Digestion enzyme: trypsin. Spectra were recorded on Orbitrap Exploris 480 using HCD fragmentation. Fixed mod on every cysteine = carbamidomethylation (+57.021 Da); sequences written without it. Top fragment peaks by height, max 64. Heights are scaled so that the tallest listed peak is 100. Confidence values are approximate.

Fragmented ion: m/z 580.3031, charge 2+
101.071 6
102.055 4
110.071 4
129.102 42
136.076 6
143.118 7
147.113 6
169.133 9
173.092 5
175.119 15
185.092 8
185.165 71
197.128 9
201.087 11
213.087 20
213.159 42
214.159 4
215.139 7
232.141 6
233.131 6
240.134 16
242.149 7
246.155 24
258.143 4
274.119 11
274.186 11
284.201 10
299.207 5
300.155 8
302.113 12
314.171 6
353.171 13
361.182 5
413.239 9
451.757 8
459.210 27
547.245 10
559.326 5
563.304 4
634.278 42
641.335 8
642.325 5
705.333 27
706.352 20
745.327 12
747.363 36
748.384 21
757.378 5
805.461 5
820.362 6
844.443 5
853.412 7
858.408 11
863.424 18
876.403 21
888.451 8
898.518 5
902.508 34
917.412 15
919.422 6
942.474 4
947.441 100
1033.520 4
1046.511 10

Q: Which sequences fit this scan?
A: IVAELSADDAR (firm)

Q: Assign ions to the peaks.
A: 175.119 (y1); 246.155 (y2); 361.182 (y3); 547.245 (y5); 634.278 (y6); 747.363 (y7); 876.403 (y8); 947.441 (y9); 1046.511 (y10); 213.159 (b2); 413.239 (b4); 185.165 (a2); 173.092 (AE-CO internal); 201.087 (AE internal); 300.155 (VAE internal); 314.171 (AEL internal); 102.055 (E immonium)